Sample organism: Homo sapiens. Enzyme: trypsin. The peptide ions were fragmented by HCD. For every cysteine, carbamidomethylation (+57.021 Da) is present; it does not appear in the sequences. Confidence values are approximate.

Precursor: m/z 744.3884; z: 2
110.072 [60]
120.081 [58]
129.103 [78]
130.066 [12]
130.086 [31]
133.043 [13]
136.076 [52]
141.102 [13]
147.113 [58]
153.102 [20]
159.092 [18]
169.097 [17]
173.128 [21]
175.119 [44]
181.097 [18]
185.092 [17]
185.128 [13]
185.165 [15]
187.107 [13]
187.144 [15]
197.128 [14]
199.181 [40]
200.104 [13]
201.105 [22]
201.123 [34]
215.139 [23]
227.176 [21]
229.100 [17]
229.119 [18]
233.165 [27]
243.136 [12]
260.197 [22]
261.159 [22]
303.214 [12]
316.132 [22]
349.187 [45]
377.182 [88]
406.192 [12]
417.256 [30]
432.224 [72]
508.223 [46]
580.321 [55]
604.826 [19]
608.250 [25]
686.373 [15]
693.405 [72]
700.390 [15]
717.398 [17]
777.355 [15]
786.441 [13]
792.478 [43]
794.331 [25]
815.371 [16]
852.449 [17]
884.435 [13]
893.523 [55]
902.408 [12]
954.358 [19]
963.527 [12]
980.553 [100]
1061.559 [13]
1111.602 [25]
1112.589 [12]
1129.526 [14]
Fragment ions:
ion	m/z
y(1) +K	147.113
y(2) +R	303.214
y(3) +N	417.256
y(4) +Y	580.321
y(5) +L	693.405
y(6) +V	792.478
y(7) +T	893.523
y(8) +S	980.553
y(9) +M	1111.602
y(10)²⁺ +P	604.826
b(4)	377.182
b(5) +M	508.223
y(1)-H2O	129.103
y(1)-NH3	130.086
y(8)-NH3	963.527
b(8)-H2O	777.355
a(2)	181.097
a(4)	349.187
PA-CO internal	141.102
PA internal	169.097
TV-CO internal	173.128
PM-CO internal	201.105
TV internal	201.123
PM internal	229.100
PMS internal	316.132
Imm-Y	136.076
ID: [Gln->pyro-Glu]-QPAPMSTVLYNRK, 0.99
Molecular formula: C66H106N18O19S
Matched intensity: 55%
Bonds covered: 10 of 12
Organism: Homo sapiens
Measured neutral mass: 1486.762 Da
Order not shown by the fragments: Q1-A3